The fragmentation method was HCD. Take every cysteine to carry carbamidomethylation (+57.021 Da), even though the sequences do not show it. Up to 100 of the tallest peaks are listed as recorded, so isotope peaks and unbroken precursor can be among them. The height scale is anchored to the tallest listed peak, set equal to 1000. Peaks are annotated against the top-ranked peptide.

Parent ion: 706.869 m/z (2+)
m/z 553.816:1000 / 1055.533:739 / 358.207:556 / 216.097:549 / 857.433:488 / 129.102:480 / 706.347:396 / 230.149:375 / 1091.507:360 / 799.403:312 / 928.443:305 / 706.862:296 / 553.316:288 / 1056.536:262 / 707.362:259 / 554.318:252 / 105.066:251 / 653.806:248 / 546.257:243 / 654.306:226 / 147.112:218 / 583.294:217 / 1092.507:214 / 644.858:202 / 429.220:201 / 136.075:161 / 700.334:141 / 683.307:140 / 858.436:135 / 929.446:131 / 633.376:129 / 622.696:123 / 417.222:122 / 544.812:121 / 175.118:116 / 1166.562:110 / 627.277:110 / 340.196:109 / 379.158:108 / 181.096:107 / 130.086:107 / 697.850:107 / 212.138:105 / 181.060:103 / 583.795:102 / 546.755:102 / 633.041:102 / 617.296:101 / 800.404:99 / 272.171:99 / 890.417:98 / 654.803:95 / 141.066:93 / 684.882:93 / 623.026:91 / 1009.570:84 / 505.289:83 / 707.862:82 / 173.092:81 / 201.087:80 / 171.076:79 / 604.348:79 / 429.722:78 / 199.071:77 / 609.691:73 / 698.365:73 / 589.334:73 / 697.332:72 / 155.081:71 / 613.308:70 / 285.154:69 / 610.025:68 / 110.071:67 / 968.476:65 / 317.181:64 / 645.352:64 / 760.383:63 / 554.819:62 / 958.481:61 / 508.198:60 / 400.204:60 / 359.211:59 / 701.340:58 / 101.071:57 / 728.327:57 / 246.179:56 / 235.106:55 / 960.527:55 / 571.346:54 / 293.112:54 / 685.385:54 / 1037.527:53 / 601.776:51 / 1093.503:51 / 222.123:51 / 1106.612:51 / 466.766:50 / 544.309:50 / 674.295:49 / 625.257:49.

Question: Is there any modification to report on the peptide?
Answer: No modification to report.

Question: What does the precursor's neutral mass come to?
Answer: Result 1411.723 Da; calc: (m/z − 1.00728) × 2.

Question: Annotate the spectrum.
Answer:
1055.533: y11
358.207: b3
857.433: y9
129.102: y1-H2O
230.149: b2
1056.536: y11 isotope
147.112: y1
583.294: y12-H2O 2+
429.220: y9 2+
858.436: y9 isotope
1166.562: y12-NH3
340.196: b3-H2O
130.086: y1-NH3
212.138: b2-H2O
583.795: y12-H2O 2+ isotope
429.722: y9 2+ isotope
760.383: y8
958.481: y10
359.211: b3 isotope
101.071: immonium Q
1037.527: b10

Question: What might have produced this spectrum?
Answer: TKQPTPPSEAAASK, secure, 99%

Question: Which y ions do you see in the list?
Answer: y1, y8, y9, y10 and y11.

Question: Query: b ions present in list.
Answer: b2, b3 and b10.

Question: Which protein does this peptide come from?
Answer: Kinectin (KTN1, Q86UP2), residues 149 to 162.

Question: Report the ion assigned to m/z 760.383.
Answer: What appears at m/z 760.383 is y8, namely the last 8 residues (PSEAAASK), charge 1+.